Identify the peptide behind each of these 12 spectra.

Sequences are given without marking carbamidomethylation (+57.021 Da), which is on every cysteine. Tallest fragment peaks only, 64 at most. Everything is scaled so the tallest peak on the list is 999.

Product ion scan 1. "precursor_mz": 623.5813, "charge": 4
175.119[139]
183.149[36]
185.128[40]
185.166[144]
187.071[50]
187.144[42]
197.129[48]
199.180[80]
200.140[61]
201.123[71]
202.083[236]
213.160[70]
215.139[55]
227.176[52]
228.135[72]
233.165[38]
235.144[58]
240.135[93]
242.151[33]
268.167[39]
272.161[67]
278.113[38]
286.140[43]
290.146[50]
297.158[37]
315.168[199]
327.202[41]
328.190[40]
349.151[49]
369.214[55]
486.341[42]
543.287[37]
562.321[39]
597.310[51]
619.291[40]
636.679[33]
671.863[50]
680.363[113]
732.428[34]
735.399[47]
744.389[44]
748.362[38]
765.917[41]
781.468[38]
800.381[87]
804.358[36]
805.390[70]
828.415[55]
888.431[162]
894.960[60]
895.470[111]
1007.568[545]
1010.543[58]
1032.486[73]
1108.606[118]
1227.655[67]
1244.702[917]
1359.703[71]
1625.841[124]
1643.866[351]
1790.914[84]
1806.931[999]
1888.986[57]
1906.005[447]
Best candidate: SAISNLVYNAVNHTPEGTHIVVR (99%)
Fragment matches: 175.119 -> y1, 185.128 -> AI internal, 185.166 -> LV-CO internal, 187.071 -> EG internal, 200.140 -> NL-CO internal, 201.123 -> IS internal, 202.083 -> SN internal, 213.160 -> LV internal, 228.135 -> NL internal, 242.151 -> y6^3, 272.161 -> b3, 278.113 -> YN internal, 297.158 -> ISN-H2O internal, 315.168 -> ISN internal, 327.202 -> NLV internal, 349.151 -> YNA internal, 486.341 -> y4, 680.363 -> y12^2, 781.468 -> y7, 894.960 -> y16-H2O^2, 1007.568 -> y9, 1108.606 -> y10, 1227.655 -> y11-H2O, 1625.841 -> y15-H2O, 1643.866 -> y15, 1806.931 -> y16, 1888.986 -> y17-NH3, 1906.005 -> y17

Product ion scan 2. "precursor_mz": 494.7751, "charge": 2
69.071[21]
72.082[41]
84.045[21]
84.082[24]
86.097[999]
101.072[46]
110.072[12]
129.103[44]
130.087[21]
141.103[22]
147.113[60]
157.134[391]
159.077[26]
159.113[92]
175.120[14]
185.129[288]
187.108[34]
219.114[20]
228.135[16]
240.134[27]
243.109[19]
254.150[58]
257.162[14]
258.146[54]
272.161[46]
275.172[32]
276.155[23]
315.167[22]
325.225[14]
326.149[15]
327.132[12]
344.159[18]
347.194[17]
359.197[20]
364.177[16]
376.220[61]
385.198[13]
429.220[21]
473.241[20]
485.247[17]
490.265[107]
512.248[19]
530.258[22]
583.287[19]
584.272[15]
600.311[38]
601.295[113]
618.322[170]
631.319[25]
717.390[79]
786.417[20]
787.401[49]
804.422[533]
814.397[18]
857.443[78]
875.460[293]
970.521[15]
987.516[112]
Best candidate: IASVQNTQK (99%)
Fragment matches: 72.082 -> imm. V, 84.045 -> imm. Q-NH3, 84.082 -> imm. K-NH3, 86.097 -> imm. L/I, 101.072 -> imm. Q, 129.103 -> y1-H2O, 130.087 -> y1-NH3, 147.113 -> y1, 157.134 -> a2, 159.077 -> AS internal, 159.113 -> SV-CO internal, 185.129 -> b2, 187.108 -> SV internal, 228.135 -> VQ internal, 243.109 -> QN internal, 254.150 -> b3-H2O, 257.162 -> y2-H2O, 258.146 -> y2-NH3, 272.161 -> b3, 275.172 -> y2, 315.167 -> SVQ internal, 326.149 -> QNT-H2O internal, 344.159 -> QNT internal, 359.197 -> y6^2, 376.220 -> y3, 473.241 -> y4-NH3, 490.265 -> y4, 600.311 -> y5-H2O, 601.295 -> y5-NH3, 618.322 -> y5, 717.390 -> y6, 786.417 -> y7-H2O, 787.401 -> y7-NH3, 804.422 -> y7, 857.443 -> y8-H2O, 875.460 -> y8

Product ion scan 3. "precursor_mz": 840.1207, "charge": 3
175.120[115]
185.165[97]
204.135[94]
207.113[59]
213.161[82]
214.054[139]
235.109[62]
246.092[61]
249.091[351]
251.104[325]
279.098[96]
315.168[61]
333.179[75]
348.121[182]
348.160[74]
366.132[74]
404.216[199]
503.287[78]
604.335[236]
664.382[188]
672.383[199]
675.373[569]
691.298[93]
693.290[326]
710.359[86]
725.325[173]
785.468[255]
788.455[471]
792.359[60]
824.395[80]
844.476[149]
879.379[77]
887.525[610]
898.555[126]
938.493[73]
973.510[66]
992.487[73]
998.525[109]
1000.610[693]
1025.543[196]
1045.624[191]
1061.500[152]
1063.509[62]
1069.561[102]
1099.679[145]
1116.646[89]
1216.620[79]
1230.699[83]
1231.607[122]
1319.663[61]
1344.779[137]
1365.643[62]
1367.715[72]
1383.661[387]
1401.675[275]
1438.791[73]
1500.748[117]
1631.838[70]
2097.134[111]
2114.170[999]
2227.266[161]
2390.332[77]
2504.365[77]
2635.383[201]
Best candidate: TM[Oxidation]VDDLKNQLGSTVIVLATVAEGK (99%)
Fragment matches: 185.165 -> VI-CO internal, 204.135 -> y2, 213.161 -> VI internal, 249.091 -> b2, 315.168 -> y3-H2O, 333.179 -> y3, 348.160 -> b3, 404.216 -> y4, 503.287 -> y5, 604.335 -> y6, 664.382 -> y14-NH3^2, 675.373 -> y7, 691.298 -> b6, 788.455 -> y8, 887.525 -> y9, 1000.610 -> y10, 1061.500 -> b9, 1099.679 -> y11, 1231.607 -> b11, 1344.779 -> y14, 1401.675 -> b13-H2O, 1500.748 -> b14-H2O, 1631.838 -> b15, 2097.134 -> b20-H2O

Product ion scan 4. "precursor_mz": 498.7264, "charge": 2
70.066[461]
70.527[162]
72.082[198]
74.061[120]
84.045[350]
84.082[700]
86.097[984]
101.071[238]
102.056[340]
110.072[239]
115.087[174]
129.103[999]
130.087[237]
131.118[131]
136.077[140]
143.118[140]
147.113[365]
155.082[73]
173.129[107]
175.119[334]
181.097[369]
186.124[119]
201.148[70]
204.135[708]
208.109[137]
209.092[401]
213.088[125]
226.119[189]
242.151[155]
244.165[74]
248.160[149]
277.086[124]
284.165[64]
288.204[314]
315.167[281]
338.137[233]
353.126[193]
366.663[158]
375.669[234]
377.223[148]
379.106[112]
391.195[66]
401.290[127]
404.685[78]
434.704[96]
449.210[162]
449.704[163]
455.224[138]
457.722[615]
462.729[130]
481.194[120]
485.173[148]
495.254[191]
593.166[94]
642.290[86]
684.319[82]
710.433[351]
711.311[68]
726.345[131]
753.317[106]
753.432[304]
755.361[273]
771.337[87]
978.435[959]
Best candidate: QPEM[Oxidation]YQGK (99%)
Fragment matches: 70.066 -> imm. P, 84.045 -> imm. E-H2O, 84.082 -> imm. K-NH3, 101.071 -> a1, 102.056 -> imm. E, 129.103 -> y1-H2O, 130.087 -> y1-NH3, 136.077 -> imm. Y, 147.113 -> y1, 186.124 -> y2-H2O, 204.135 -> y2, 208.109 -> b2-H2O, 209.092 -> b2-NH3, 226.119 -> b2, 315.167 -> y3-NH3, 338.137 -> b3-NH3, 434.704 -> y7^2, 485.173 -> b4-NH3, 495.254 -> y4, 642.290 -> y5, 753.317 -> y6-H2O, 771.337 -> y6

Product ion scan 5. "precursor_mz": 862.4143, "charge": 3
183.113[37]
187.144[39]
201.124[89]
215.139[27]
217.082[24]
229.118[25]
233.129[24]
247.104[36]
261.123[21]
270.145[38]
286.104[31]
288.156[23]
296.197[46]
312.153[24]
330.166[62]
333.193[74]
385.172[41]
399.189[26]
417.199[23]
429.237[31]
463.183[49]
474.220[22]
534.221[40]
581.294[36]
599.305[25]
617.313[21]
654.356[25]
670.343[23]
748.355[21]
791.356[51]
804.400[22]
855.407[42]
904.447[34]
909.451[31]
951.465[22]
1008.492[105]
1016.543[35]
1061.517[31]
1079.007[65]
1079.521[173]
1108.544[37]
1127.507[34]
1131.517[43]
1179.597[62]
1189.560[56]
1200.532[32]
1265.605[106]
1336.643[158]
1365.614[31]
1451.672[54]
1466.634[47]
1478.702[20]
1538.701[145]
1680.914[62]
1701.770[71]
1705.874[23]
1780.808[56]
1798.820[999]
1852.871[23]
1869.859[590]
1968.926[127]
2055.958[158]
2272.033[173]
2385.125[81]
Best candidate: VTIDTSVAPYSDAWAGFRGEEWK (99%)
Fragment matches: 183.113 -> b2-H2O, 187.144 -> TI-CO internal, 201.124 -> b2, 215.139 -> TI internal, 217.082 -> DT internal, 229.118 -> ID internal, 233.129 -> PY-CO internal, 261.123 -> PY internal, 270.145 -> TSV-H2O internal, 288.156 -> TSV internal, 296.197 -> b3-H2O, 312.153 -> TID-H2O internal, 330.166 -> TID internal, 333.193 -> y2, 417.199 -> IDTS internal, 429.237 -> b4, 463.183 -> PYSD internal, 534.221 -> PYSDA internal, 599.305 -> b6-H2O, 617.313 -> b6, 804.400 -> y6, 951.465 -> y7, 1008.492 -> y8, 1061.517 -> y9-H2O, 1079.007 -> y19^2, 1079.521 -> y9, 1127.507 -> y20-H2O^2, 1265.605 -> y10, 1336.643 -> y11, 1451.672 -> y12, 1538.701 -> y13, 1701.770 -> y14, 1780.808 -> y15-H2O, 1798.820 -> y15, 1869.859 -> y16, 1968.926 -> y17, 2055.958 -> y18, 2272.033 -> y20, 2385.125 -> y21

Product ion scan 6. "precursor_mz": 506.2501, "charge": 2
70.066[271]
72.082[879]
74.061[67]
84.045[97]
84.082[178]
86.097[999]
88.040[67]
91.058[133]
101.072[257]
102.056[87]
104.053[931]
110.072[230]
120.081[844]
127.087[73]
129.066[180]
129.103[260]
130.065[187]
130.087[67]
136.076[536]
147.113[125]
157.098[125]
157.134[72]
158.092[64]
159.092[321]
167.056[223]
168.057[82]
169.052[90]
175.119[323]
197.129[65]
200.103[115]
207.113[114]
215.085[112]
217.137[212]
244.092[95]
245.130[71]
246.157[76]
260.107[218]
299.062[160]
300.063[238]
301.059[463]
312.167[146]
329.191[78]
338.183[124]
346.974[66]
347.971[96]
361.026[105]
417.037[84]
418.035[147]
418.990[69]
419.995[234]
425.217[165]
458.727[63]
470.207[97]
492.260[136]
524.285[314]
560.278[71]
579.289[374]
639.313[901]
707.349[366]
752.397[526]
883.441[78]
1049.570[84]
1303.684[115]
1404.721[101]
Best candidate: GAMLDVYSR (99%)
Fragment matches: 72.082 -> imm. V, 86.097 -> imm. L/I, 88.040 -> imm. D, 101.072 -> a2, 104.053 -> imm. M, 129.066 -> b2, 136.076 -> imm. Y, 158.092 -> y1-NH3, 175.119 -> y1, 260.107 -> b3, 425.217 -> y3, 470.207 -> b5-H2O, 524.285 -> y4, 639.313 -> y5, 752.397 -> y6, 883.441 -> y7

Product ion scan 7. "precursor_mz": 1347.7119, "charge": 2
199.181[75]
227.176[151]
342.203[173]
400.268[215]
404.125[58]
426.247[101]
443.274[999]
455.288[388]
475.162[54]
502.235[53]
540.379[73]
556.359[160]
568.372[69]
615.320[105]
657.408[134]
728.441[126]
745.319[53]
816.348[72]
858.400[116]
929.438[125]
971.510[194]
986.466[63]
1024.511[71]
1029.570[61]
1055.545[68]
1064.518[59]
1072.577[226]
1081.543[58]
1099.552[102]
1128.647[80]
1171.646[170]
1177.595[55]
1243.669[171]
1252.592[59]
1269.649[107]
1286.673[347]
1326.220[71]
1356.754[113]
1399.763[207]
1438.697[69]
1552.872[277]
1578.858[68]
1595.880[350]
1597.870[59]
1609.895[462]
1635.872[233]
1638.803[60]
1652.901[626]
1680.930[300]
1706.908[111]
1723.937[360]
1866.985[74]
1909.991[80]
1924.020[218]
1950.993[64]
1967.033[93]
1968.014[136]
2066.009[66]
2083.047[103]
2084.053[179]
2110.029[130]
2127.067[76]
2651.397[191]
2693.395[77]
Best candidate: LLIDICGGEAGPVIDVTNENTLPKR (98%)
Fragment matches: 199.181 -> a2, 227.176 -> b2, 342.203 -> LID internal, 400.268 -> y3, 404.125 -> CGGE internal, 455.288 -> b4, 502.235 -> IDIC internal, 540.379 -> a5, 568.372 -> b5, 728.441 -> y6, 1024.511 -> b10-H2O, 1055.545 -> y9-NH3, 1072.577 -> y9, 1081.543 -> b11-H2O, 1099.552 -> b11, 1171.646 -> y10, 1269.649 -> y11-NH3, 1286.673 -> y11, 1399.763 -> y12, 1578.858 -> y14-NH3, 1595.880 -> y14, 1635.872 -> y15-NH3, 1652.901 -> y15, 1706.908 -> y16-NH3, 1723.937 -> y16, 1909.991 -> y18, 1967.033 -> y19, 2110.029 -> y20-NH3, 2127.067 -> y20

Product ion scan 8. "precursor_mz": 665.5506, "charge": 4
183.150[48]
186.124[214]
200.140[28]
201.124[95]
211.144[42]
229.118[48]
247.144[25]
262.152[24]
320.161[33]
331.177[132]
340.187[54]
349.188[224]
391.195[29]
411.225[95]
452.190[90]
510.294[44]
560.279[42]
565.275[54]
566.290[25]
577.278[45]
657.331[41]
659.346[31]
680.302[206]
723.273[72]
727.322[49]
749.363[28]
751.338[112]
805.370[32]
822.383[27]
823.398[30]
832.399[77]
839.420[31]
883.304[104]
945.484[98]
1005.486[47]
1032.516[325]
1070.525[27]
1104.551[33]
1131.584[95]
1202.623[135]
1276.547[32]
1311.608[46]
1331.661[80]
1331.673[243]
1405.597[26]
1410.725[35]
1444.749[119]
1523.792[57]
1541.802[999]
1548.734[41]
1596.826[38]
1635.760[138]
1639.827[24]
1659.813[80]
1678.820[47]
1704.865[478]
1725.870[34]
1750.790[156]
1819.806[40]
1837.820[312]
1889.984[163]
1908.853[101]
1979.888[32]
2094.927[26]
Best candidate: HGDAALDAASDSVRPLTVCGCDESR (99%)
Fragment matches: 262.152 -> y2, 391.195 -> y3, 452.190 -> b5, 565.275 -> b6, 680.302 -> b7, 723.273 -> y6, 751.338 -> b8, 822.383 -> b9, 839.420 -> b17^2, 883.304 -> y7, 1548.734 -> y13, 1635.760 -> y14, 1659.813 -> b17-H2O, 1750.790 -> y15, 1819.806 -> y16-H2O, 1837.820 -> y16, 1908.853 -> y17, 1979.888 -> y18, 2094.927 -> y19

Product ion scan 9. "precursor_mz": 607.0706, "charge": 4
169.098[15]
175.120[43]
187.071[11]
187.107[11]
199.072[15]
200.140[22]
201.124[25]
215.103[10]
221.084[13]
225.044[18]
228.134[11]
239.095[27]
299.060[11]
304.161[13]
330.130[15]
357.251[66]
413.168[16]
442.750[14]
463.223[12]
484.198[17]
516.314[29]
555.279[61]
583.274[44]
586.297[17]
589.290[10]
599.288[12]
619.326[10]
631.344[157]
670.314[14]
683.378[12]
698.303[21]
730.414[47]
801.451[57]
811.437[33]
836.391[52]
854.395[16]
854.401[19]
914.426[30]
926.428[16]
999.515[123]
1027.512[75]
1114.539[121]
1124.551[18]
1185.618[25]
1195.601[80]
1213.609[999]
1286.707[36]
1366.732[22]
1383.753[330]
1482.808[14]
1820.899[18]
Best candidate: NLQQGETTAVPATAQNHGHLPIK (90%)
Fragment matches: 200.140 -> a2, 228.134 -> b2, 357.251 -> y3, 670.314 -> b6, 683.378 -> y13-H2O^2, 854.401 -> b8-H2O, 926.428 -> b9-NH3, 1286.707 -> y12, 1366.732 -> y13-NH3, 1383.753 -> y13, 1482.808 -> y14

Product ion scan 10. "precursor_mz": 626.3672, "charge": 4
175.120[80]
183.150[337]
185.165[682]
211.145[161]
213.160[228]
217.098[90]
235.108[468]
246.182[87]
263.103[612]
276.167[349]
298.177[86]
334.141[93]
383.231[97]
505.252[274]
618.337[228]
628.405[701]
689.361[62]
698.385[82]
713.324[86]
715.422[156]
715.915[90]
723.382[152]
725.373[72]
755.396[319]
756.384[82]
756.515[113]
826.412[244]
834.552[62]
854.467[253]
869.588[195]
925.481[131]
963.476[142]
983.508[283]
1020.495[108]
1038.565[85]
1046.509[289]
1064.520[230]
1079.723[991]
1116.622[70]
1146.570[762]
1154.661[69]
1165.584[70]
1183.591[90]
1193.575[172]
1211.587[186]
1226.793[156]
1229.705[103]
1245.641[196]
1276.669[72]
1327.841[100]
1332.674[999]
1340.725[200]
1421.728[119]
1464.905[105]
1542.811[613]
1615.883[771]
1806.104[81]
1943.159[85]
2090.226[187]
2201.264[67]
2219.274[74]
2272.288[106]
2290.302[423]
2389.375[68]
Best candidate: LVAEFHDLIHTFPILKPATIVK (99%)
Fragment matches: 185.165 -> a2, 213.160 -> b2, 246.182 -> y2, 383.231 -> PATI internal, 628.405 -> y6, 869.588 -> y8, 925.481 -> b8, 1038.565 -> b9, 1079.723 -> y10, 1226.793 -> y11, 1276.669 -> b11, 1327.841 -> y12, 1464.905 -> y13, 1615.883 -> b14-H2O, 1806.104 -> y16, 1943.159 -> y17, 2090.226 -> y18, 2201.264 -> y19-H2O, 2219.274 -> y19, 2272.288 -> y20-H2O, 2290.302 -> y20, 2389.375 -> y21

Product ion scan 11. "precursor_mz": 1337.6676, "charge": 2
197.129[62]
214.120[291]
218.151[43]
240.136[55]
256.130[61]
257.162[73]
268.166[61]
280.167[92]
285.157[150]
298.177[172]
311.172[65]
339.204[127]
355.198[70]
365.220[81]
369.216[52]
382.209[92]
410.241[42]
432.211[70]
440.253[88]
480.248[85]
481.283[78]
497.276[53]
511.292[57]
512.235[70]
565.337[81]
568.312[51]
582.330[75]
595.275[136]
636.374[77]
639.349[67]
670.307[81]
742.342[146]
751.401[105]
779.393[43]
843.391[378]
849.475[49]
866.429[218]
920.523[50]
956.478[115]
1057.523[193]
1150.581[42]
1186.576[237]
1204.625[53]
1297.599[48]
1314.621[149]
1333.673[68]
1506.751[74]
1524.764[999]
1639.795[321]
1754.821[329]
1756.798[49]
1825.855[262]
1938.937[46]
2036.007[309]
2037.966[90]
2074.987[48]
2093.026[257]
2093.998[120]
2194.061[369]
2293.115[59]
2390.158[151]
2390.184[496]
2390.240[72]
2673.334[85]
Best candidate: AAAAPVTGPLADDPIQETITFDDFAK (99%)
Fragment matches: 197.129 -> PV internal, 214.120 -> b3, 218.151 -> y2, 240.136 -> AAP internal, 256.130 -> TGP internal, 257.162 -> a4, 268.166 -> APV internal, 280.167 -> PVT-H2O internal, 285.157 -> b4, 298.177 -> PVT internal, 311.172 -> AAAP internal, 339.204 -> PIQ internal, 355.198 -> PVTG internal, 365.220 -> y3, 369.216 -> APVT internal, 382.209 -> b5, 480.248 -> y4, 481.283 -> b6, 512.235 -> PLADD internal, 565.337 -> PVTGPL internal, 582.330 -> b7, 595.275 -> y5, 639.349 -> b8, 742.342 -> y6, 843.391 -> y7, 920.523 -> b11, 956.478 -> y8, 1057.523 -> y9, 1150.581 -> b13, 1186.576 -> y10, 1297.599 -> y11-NH3, 1314.621 -> y11, 1506.751 -> y13-H2O, 1524.764 -> y13, 1639.795 -> y14, 1754.821 -> y15, 1825.855 -> y16, 1938.937 -> y17, 2036.007 -> y18, 2074.987 -> y19-H2O, 2093.026 -> y19, 2194.061 -> y20, 2293.115 -> y21, 2390.184 -> y22

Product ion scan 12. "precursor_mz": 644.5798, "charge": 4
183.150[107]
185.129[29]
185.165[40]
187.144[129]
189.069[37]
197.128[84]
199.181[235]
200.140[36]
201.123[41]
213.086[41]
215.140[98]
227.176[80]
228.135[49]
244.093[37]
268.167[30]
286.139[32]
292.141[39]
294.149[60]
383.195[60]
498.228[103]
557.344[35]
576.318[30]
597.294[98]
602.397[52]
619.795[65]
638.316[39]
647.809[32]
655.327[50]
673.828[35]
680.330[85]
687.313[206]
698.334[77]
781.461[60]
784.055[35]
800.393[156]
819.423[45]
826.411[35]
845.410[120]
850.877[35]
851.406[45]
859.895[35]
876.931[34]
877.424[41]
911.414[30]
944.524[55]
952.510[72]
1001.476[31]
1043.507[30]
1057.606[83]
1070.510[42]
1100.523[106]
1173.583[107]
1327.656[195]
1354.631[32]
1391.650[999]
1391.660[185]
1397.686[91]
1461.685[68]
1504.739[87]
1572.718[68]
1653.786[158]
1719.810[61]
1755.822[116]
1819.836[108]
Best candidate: LLPLGDDVTFIPGHGPM[Oxidation]STLGHER (90%)
Fragment matches: 199.181 -> a2, 227.176 -> b2, 268.167 -> PLG internal, 286.139 -> LGD internal, 292.141 -> PGH internal, 383.195 -> PLGD internal, 597.294 -> PLGDDV internal, 647.809 -> y12^2, 687.313 -> y13-H2O^2, 826.411 -> y15^2, 876.931 -> y16^2, 1043.507 -> y9, 1100.523 -> y10, 1173.583 -> y11-CH4SO, 1327.656 -> y13-CH4SO, 1391.650 -> y13, 1504.739 -> y14

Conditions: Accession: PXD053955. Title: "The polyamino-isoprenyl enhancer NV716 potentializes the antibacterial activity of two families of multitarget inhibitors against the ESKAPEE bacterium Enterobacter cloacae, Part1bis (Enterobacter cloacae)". Material from Enterobacter cloacae was analysed. The digest was prepared with trypsin. Spectra were acquired on Q Exactive Plus. The software merged each recognised isotope cluster into one peak at charge 1.